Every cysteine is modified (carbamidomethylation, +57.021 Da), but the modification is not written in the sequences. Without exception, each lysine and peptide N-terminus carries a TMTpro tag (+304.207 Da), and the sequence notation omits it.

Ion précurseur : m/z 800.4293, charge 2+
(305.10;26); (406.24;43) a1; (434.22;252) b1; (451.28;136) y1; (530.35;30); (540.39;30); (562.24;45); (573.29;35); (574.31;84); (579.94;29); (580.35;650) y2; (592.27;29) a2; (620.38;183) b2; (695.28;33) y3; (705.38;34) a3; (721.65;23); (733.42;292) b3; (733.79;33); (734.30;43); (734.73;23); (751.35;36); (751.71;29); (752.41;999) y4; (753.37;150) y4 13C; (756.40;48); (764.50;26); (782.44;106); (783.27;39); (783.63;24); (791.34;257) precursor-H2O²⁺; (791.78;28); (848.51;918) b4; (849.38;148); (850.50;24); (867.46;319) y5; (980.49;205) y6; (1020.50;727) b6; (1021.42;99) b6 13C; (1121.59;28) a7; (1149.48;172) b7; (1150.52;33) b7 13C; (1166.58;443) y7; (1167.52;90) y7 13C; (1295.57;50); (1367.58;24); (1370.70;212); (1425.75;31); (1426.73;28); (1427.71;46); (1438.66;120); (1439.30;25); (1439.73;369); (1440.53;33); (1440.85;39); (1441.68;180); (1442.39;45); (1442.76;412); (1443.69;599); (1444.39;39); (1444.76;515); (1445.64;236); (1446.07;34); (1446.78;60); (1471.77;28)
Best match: EWIDGDEK
Match confidence: 99%
Also possible: -
PTMs: only the fixed ones; Chemical formula: C59[13C]14H112N12[15N]4O23; Monoisotopic mass: 1598.8437 Da; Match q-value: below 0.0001; Protein match: Probable adenylyltransferase/sulfurtransferase MoeZ (KY5_5290, A0A291QFH4); Measured neutral mass: 1598.844 Da; Residues whose order the peaks leave open: none

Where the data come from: The sample under study is from Streptomyces formicae. Sample conditions: material: whole-cell biomass; medium: SFM agar; time: 5 days growth. Enzymatic digestion was performed using trypsin. MS instrument: Orbitrap Eclipse | fragmentation: CID. MS2 resolution: low (0.5 m/z tolerance).